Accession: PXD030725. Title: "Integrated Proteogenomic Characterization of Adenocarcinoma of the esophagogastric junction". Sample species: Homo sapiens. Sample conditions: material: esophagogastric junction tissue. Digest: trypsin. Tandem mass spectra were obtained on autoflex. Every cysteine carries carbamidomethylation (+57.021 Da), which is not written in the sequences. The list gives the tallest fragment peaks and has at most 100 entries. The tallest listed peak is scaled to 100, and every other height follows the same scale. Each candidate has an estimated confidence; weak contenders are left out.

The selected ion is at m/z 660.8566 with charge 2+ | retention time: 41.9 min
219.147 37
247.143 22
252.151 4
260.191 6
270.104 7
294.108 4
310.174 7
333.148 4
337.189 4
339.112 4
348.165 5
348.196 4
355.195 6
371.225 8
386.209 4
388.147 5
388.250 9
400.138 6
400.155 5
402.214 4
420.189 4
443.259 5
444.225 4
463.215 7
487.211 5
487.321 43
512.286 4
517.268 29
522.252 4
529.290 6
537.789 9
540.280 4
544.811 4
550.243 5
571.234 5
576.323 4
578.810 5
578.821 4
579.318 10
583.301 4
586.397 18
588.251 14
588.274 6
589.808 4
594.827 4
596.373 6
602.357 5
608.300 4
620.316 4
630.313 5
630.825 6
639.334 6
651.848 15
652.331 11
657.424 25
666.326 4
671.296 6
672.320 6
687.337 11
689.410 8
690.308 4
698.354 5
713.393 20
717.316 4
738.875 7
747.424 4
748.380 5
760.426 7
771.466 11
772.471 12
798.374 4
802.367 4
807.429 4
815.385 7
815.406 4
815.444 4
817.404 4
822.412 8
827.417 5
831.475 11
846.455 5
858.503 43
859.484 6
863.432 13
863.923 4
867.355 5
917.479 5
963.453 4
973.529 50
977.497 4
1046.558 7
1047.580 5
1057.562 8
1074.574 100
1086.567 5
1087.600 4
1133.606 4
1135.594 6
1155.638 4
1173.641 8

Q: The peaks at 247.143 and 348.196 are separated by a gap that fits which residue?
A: With a residue mass of 101.048, threonine (T) matches the gap of 101.053.

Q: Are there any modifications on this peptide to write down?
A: No modifications to list.

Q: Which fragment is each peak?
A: a2 at 219.147, b2 at 247.143, y2 at 260.191, b3 at 348.196, y3-NH3 at 371.225, internal DSNA at 388.147, y3 at 388.250, b4 at 463.215, y4 at 487.321, a5 at 522.252, y10²⁺ at 537.789, b5 at 550.243, y11-NH3²⁺ at 578.810, y5 at 586.397, prec-H2O²⁺ at 651.848, y6 at 657.424, b7-H2O at 717.316, y7 at 771.466, y8 at 858.503, y9 at 973.529, y10-NH3 at 1057.562, y10 at 1074.574, y11-H2O at 1155.638, y11 at 1173.641

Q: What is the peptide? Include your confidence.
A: FVTDSNAVVQLK, probability 99%